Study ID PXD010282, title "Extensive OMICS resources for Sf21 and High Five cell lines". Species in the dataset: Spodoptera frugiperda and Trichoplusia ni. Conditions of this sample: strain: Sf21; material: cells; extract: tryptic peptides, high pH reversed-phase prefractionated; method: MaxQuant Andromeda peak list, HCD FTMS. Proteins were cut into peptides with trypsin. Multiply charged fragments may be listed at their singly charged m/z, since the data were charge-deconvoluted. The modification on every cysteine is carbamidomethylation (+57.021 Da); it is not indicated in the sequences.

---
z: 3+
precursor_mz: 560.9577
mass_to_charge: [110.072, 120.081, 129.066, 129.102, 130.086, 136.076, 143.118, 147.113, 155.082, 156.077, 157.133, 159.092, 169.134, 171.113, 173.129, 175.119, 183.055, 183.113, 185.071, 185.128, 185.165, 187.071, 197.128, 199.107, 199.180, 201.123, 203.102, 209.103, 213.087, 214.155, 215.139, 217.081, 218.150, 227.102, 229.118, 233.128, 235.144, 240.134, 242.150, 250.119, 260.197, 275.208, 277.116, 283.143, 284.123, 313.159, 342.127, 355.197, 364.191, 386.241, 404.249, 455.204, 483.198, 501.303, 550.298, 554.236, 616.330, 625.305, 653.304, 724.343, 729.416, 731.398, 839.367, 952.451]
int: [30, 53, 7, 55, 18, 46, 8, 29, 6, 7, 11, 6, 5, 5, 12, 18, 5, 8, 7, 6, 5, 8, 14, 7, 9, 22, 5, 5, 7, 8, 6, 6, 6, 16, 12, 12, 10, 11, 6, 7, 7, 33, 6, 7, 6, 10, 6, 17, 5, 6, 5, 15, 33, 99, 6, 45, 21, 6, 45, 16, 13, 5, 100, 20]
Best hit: (pyro)-QYAHAVADLLDPEKK - very high
Monoisotopic mass: 1679.8519 Da
Error: -0.4 ppm
Observed mass: 1679.851 Da
Fragment matches:
110.072	imm(H)
129.102	y1-H2O
130.086	y1-NH3
136.076	imm(Y)
143.118	int(AV-CO)
147.113	y1
171.113	int(AV)
187.071	int(AD)
199.107	int(PE-CO)
201.123	int(DL-CO)
209.103	int(AH)
213.087	int(DP)
227.102	int(PE)
229.118	int(DL)
242.150	y4-H2O²⁺
275.208	y2
342.127	int(DPE)
355.197	int(PEK)
386.241	y3-H2O
404.249	y3
455.204	a4
483.198	b4
501.303	y4
554.236	b5
616.330	y5
625.305	a6
653.304	b6
724.343	b7
729.416	y6
839.367	b8
952.451	b9